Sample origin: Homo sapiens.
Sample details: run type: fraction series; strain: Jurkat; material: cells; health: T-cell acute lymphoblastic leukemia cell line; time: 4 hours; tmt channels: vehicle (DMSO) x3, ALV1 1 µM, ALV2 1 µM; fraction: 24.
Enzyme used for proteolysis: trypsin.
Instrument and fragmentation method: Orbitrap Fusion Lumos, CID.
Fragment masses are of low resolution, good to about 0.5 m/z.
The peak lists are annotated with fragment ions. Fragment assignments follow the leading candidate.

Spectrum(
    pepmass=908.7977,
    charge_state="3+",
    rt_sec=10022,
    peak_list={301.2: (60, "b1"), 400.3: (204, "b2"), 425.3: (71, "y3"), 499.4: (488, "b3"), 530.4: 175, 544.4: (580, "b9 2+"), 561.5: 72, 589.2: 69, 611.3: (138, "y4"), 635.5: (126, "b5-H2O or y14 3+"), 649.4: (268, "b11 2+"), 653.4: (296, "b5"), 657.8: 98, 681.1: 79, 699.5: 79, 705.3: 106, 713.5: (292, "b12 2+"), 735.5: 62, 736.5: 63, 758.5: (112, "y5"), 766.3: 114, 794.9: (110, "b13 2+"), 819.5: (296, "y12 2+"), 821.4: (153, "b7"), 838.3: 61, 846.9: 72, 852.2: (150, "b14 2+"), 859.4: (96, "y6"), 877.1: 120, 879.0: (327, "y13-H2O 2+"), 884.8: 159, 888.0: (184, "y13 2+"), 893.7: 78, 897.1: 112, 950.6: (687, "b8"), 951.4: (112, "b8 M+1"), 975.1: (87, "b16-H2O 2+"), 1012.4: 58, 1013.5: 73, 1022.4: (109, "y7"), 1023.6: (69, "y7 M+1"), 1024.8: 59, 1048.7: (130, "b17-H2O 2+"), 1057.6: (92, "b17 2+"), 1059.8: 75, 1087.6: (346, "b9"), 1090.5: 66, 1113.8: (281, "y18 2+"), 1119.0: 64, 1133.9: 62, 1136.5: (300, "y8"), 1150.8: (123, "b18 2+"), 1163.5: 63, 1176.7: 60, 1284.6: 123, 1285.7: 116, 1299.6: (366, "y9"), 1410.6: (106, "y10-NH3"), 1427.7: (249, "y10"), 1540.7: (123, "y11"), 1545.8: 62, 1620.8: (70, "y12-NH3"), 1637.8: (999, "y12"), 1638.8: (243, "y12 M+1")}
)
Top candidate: (+229.16)-AVVPGPAEHPLQYNYTFWYSR 99%
PTMs: a TMT 6/10/11-plex tag on the N-terminus
Monoisotopic mass: 2723.3699 Da
Precursor mass error: +0.5 ppm
Share of listed intensity explained: 78%
From protein: Eukaryotic translation initiation factor 4E type 2 (EIF4E2, O60573)
Protein positions: 46-66
Precursor neutral mass: 2723.371 Da
Residues the ladder does not order: P4-G5, P6-A7, Y19-R21